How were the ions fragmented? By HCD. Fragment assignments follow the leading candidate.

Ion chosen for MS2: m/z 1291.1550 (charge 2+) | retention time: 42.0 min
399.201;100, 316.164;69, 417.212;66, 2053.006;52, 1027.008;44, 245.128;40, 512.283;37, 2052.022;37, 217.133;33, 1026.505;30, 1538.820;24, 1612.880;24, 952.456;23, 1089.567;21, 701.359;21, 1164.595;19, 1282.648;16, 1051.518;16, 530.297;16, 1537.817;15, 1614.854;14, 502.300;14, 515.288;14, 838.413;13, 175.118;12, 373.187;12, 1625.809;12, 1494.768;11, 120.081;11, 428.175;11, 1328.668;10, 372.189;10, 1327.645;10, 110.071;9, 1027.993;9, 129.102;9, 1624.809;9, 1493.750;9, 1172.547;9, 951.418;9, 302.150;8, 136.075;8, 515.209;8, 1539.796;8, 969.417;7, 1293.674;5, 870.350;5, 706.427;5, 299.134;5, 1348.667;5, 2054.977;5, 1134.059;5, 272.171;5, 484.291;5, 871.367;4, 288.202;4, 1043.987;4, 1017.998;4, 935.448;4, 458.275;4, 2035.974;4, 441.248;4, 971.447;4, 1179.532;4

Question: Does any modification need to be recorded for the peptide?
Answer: No, there is none to report.

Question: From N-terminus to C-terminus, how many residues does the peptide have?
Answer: A total of 24 residues.

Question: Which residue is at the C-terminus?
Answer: R (arginine).

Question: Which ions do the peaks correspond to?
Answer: 110.071 (immonium H), 120.081 (immonium F), 136.075 (immonium Y), 175.118 (y1), 217.133 (a2), 245.128 (b2), 299.134 (int. PSN), 316.164 (b3), 399.201 (b4-H2O), 417.212 (b4), 428.175 (int. PSNE), 502.300 (a5), 512.283 (b5-H2O), 515.209 (int. PSNES), 515.288 (y5), 530.297 (b5), 701.359 (y7), 838.413 (y8), 952.456 (y9), 1017.998 (y19-NH3^2+), 1026.505 (y19^2+), 1027.008 (y19^2+ iso1), 1051.518 (y10), 1164.595 (y11), 1282.648 (precursor-NH3^2+), 1537.817 (y14), 1538.820 (y14 iso1), 2052.022 (y19)

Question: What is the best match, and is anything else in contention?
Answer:
* PFATIPSNESPLYLVNHGESGPVR | confident, 98%

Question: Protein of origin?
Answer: Protein transport protein Sec24D (SEC24D, O94855), residues 339 to 362.

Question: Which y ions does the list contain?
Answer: y1, y5, y7, y8, y9, y10, y11, y14 and y19.

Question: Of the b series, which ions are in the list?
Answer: b2, b3, b4 and b5.

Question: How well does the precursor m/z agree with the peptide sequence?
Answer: The deviation from the calculated m/z of 1291.1559 is -0.7 ppm.